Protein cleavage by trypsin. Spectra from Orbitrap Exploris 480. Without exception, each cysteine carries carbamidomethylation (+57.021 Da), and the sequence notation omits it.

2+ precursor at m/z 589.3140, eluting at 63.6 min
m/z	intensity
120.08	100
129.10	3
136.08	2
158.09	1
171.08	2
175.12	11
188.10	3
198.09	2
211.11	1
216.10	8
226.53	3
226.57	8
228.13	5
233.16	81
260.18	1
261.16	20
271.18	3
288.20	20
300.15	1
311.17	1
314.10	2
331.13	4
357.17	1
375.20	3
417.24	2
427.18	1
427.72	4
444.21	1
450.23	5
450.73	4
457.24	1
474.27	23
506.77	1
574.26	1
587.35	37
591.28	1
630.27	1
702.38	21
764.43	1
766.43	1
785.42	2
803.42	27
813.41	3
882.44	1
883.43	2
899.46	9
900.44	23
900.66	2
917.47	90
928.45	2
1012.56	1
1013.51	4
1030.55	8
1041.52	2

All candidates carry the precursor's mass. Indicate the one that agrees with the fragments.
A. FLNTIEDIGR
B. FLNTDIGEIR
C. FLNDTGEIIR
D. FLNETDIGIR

Choose B, FLNTDIGEIR.

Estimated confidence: 99%
Labelled peaks: 120.08 (immonium F); 158.09 (y1-NH3); 175.12 (y1); 188.10 (NT-CO internal); 198.09 (NT-H2O internal); 216.10 (NT internal); 228.13 (LN internal); 233.16 (a2); 261.16 (b2); 271.18 (y2-NH3); 288.20 (y2); 300.15 (IGE internal); 375.20 (b3); 417.24 (y3); 444.21 (LNTD internal); 450.23 (y8-H2O(2+)); 450.73 (y8-NH3(2+)); 457.24 (y4-NH3); 474.27 (y4); 506.77 (y9-H2O(2+)); 587.35 (y5); 591.28 (b5); 702.38 (y6); 785.42 (y7-H2O); 803.42 (y7); 899.46 (y8-H2O); 900.44 (y8-NH3); 917.47 (y8); 1030.55 (y9)